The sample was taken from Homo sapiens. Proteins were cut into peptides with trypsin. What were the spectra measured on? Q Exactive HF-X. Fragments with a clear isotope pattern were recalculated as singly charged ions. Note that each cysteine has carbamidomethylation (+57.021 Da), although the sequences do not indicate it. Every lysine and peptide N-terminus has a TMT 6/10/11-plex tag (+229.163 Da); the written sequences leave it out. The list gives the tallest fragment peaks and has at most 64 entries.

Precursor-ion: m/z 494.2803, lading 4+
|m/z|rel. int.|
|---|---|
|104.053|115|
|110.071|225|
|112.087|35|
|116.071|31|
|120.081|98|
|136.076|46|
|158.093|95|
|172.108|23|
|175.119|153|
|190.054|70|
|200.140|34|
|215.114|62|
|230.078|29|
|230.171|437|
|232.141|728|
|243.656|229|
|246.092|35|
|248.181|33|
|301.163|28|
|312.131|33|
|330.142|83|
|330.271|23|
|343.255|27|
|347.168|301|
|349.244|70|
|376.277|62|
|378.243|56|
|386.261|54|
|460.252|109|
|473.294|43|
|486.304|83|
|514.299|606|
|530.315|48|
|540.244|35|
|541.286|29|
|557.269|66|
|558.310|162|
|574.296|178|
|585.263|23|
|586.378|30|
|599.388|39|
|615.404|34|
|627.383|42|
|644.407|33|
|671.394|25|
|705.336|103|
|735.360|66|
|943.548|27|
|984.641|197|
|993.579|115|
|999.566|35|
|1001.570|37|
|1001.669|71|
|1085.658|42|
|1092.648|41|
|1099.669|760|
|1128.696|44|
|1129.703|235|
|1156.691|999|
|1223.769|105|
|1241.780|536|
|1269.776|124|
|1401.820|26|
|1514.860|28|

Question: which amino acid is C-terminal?
Arginine, i.e. R.

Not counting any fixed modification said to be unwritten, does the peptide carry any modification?
Yes, it bears deamidation on N11.

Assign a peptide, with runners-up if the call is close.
{"FHLKDGIMNLN[+0.9840]GR": "99%"}

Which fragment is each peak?
* 175.119 = y1 +R
* 232.141 = y2 +G
* 347.168 = y3 +N[+0.9840]
* 460.252 = y4 +L
* 574.296 = y5 +N
* 705.336 = y6 +M
* 514.299 = b2 +FH
* 627.383 = b3 +L
* 984.641 = b4 +K
* 1099.669 = b5 +D
* 1156.691 = b6 +G
* 1269.776 = b7 +I
* 1514.860 = b9 +MN
* 158.093 = y1-NH3
* 215.114 = y2-NH3
* 330.142 = y3-NH3
* 557.269 = y5-NH3
* 349.244 = a1
* 486.304 = a2
* 599.388 = a3
* 1128.696 = a6
* 1241.780 = a7
* 246.092 = int MN
* 473.294 = int KD
* 530.315 = int KDG
* 586.378 = int LKD
* 104.053 = immonium M
* 110.071 = immonium H
* 112.087 = immonium R-NH3
* 120.081 = immonium F
* 230.171 = intact tag